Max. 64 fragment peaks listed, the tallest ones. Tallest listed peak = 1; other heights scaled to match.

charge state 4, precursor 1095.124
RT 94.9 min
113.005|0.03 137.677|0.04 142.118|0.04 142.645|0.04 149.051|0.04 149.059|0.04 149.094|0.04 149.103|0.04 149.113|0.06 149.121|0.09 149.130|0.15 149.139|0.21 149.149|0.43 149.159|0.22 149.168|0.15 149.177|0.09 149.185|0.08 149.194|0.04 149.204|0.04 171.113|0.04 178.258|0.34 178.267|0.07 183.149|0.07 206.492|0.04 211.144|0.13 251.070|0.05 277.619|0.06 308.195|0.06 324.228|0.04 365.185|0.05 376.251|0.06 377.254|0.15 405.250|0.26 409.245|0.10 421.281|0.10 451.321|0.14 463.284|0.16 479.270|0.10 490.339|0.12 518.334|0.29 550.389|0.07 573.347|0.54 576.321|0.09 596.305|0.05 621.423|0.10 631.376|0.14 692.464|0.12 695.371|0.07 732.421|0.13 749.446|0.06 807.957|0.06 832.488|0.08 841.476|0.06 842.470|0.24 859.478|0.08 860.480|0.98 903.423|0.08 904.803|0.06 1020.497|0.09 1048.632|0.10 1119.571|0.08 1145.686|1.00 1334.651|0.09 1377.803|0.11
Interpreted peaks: y1 +K(tmtpro) at 451.321 | y2 +V at 550.389 | y3 +A at 621.423 | y4 +A at 692.464 | y8 at 1048.632 | y9 +P at 1145.686 | y9^2+ at 573.347 | b1 +(tmtpro)-A at 376.251 | b2 +S at 463.284 | b4 +PA at 631.376 | b5 +T at 732.421 | b6 +Q at 860.480 | b11 at 1377.803 | b6-H2O at 842.470 | a6 at 832.488 | int(AV) at 171.113 | int(PL-CO) at 183.149 | int(PL) at 211.144 | int(PPL) at 308.195 | int(PLL) at 324.228 | int(PPPL) at 405.250 | int(PTPL) at 409.245 | int(PPLL) at 421.281 | int(PPPLL) at 518.334
Best match: (tmtpro)-ASPATQPPPLLPPSTPGPDATVVGSAPTPLLPPSATAAVK(tmtpro), probability 90%
Calculated mass: 4376.4492 Da; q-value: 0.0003; Protein: KH domain-containing, RNA-binding, signal transduction-associated protein 1 (Khdrbs1, Q60749); Protein positions: 57-96; Neutral mass: 4376.467 Da; Order not shown by the fragments: P3-A4, P7-L11, P12-L31, P33-T36

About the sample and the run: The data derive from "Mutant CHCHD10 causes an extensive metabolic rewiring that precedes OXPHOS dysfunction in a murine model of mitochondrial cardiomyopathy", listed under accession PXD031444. Organism(s): Mus musculus. The sample: material: heart. Digestion was done with trypsin. The fragmentation method was HCD, and the measurements were made on Orbitrap Fusion Lumos.